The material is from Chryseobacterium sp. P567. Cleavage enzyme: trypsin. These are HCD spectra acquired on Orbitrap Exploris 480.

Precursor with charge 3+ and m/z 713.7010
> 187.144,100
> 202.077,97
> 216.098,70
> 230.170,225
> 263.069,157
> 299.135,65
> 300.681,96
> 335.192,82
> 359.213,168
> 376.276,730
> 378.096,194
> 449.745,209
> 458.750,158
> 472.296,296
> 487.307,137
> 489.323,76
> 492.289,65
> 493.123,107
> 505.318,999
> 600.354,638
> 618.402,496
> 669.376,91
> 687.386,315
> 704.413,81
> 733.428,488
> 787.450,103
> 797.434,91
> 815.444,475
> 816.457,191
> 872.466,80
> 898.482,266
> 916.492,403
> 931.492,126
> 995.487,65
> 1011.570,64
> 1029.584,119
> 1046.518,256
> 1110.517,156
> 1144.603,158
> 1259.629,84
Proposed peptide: (+229.16)-ELQSQTLDDM(+15.99)DLEK(+229.16)
Confidence: 99%
Other contenders: none in contention
Mods: a TMT 6/10/11-plex tag on the N-terminus, oxidation on M10 and a TMT 6/10/11-plex tag on K14
Elemental formula: C84[13C]8H153N19[15N]2O34S
Theoretical neutral mass: 2138.0819 Da
Precursor error: -0.3 ppm
Share of listed intensity explained: 85%
Backbone bonds with an ion: 13 of 13
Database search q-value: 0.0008
Neutral mass: 2138.081 Da
Ion assignments:
> 187.144,100 (n/a)
> 202.077,97 (n/a)
> 216.098,70 (int(QS))
> 230.170,225 (whole tag)
> 263.069,157 (int(DM(+15.99)))
> 299.135,65 (n/a)
> 300.681,96 (n/a)
> 335.192,82 (n/a)
> 359.213,168 (b1)
> 376.276,730 (y1)
> 378.096,194 (int(DDM(+15.99)))
> 449.745,209 (n/a)
> 458.750,158 (n/a)
> 472.296,296 (b2)
> 487.307,137 (y2-H2O)
> 489.323,76 (n/a)
> 492.289,65 (n/a)
> 493.123,107 (int(DDM(+15.99)D))
> 505.318,999 (y2)
> 600.354,638 (b3)
> 618.402,496 (y3)
> 669.376,91 (b4-H2O)
> 687.386,315 (b4)
> 704.413,81 (n/a)
> 733.428,488 (y4)
> 787.450,103 (a5)
> 797.434,91 (b5-H2O)
> 815.444,475 (b5)
> 816.457,191 (n/a)
> 872.466,80 (n/a)
> 898.482,266 (b6-H2O)
> 916.492,403 (b6)
> 931.492,126 (y6-CH4SO)
> 995.487,65 (y6)
> 1011.570,64 (b7-H2O)
> 1029.584,119 (b7)
> 1046.518,256 (y7-CH4SO)
> 1110.517,156 (y7)
> 1144.603,158 (b8)
> 1259.629,84 (b9)